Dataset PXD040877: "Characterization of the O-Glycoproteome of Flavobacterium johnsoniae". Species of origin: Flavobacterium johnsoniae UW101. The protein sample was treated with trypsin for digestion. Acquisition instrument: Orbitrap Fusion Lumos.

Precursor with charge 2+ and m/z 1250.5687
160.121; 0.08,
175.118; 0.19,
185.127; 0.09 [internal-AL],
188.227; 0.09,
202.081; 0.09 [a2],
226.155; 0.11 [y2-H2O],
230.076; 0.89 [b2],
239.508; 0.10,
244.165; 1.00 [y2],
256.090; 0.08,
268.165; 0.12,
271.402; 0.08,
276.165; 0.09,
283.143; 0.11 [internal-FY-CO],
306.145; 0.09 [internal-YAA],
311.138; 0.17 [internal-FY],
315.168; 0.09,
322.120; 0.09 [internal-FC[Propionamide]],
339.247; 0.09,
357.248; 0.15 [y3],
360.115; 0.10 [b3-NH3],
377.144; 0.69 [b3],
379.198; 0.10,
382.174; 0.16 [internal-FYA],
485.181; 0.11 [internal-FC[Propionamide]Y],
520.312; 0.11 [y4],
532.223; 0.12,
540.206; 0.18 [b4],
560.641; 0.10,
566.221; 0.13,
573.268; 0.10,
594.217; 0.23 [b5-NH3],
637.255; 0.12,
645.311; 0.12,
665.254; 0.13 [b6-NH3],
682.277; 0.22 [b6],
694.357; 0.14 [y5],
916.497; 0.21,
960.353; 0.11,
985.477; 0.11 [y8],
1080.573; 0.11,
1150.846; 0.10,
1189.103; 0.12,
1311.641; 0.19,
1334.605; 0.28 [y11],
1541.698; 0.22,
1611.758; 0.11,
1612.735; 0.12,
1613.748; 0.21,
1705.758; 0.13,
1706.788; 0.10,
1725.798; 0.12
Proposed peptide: DNFYAALNSAVFSDGSFC[Propionamide]YIPK
Estimated probability: 90%
Mods: propionamide on C18; Precursor mass error: -7.5 ppm; Explained intensity: 59%; Cleavages seen: 10 of 21; Species: Flavobacterium johnsoniae; Residues the ladder does not order: D1-N2, L7-V11, F12-D14, G15-F17, P21-K22